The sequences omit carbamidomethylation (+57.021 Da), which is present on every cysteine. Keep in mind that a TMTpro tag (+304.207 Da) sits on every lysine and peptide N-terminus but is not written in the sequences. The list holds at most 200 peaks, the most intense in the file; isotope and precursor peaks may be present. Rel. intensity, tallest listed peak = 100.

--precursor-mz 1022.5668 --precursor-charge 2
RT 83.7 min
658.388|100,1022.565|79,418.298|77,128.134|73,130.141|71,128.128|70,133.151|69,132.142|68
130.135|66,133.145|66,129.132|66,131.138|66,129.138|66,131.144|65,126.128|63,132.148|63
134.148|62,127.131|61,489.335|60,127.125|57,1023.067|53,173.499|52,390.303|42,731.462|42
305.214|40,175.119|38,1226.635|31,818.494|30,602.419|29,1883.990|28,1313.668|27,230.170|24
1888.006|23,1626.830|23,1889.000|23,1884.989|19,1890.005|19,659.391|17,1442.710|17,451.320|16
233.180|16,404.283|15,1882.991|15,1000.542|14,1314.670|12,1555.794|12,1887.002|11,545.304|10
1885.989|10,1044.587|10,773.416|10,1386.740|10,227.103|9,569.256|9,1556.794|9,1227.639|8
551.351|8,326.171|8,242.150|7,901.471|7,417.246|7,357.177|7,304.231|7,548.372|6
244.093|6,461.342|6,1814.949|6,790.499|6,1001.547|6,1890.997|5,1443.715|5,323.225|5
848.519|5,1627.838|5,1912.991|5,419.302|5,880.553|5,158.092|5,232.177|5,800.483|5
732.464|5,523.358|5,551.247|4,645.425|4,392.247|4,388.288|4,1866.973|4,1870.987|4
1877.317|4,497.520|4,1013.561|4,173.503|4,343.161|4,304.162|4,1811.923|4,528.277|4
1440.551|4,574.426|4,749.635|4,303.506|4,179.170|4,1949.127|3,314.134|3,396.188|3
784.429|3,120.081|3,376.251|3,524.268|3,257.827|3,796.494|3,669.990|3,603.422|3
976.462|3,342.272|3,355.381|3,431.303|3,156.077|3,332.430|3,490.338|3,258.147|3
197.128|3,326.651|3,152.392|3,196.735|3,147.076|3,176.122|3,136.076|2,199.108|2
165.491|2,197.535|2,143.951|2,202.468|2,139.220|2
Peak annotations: 126.128 (reporter); 127.125 (reporter); 127.131 (reporter); 128.128 (reporter); 128.134 (reporter); 129.132 (reporter); 129.138 (reporter); 130.135 (reporter); 130.141 (reporter); 131.138 (reporter); 131.144 (reporter); 132.142 (reporter); 132.148 (reporter); 133.145 (reporter); 133.151 (reporter); 134.148 (reporter); 158.092 (y1-NH3); 175.119 (y1); 176.122 (y1 M+1); 199.108 (int PE-CO); 227.103 (int PE); 242.150 (int LQ); 244.093 (int QD); 304.162 (y2); 305.214 (tag ion); 314.134 (int ESP); 326.171 (int PEV); 343.161 (int VQD); 357.177 (int EVQ); 390.303 (a1); 417.246 (y3); 418.298 (b1); 419.302 (b1 M+1); 461.342 (a2); 489.335 (b2); 490.338 (b2 M+1); 528.277 (y4-NH3); 545.304 (y4); 569.256 (int PEVQD); 574.426 (a3); 602.419 (b3); 603.422 (b3 M+1); 658.388 (y5); 659.391 (y5 M+1); 731.462 (b4); 732.464 (b4 M+1); 773.416 (y6); 790.499 (a5); 800.483 (b5-H2O); 818.494 (b5); 901.471 (y7); 1000.542 (y8); 1001.547 (y8 M+1); 1013.561 (precursor-H2O++); 1022.565 (precursor++); 1023.067 (precursor++ M+1); 1044.587 (b7); 1226.635 (y10); 1227.639 (y10 M+1); 1313.668 (y11); 1314.670 (y11 M+1); 1386.740 (b10); 1442.710 (y12); 1443.715 (y12 M+1); 1555.794 (y13); 1556.794 (y13 M+1); 1626.830 (y14); 1627.838 (y14 M+1)
Rank 1: LALESPEVQDLQLER (prob. 99%)
Modified residues: only the fixed ones
Formula: C83[13C]7H151N21[15N]2O30
Precursor error: +0.9 ppm
Bonds covered: 13 of 14
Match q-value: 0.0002
Protein: Vacuolar protein sorting 37C (Yeast) (Predicted) (Vps37c, M0R461)
Location: 25-39
Organism: Rattus norvegicus
Observed mass: 2043.119 Da
Residues the ladder does not order: P6-E7

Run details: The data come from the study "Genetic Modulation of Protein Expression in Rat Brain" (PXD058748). Organism of origin: Rattus norvegicus. Sample details: material: whole brain. Proteins were cut into peptides with trypsin. MS/MS on Orbitrap Fusion, fragmentation by HCD.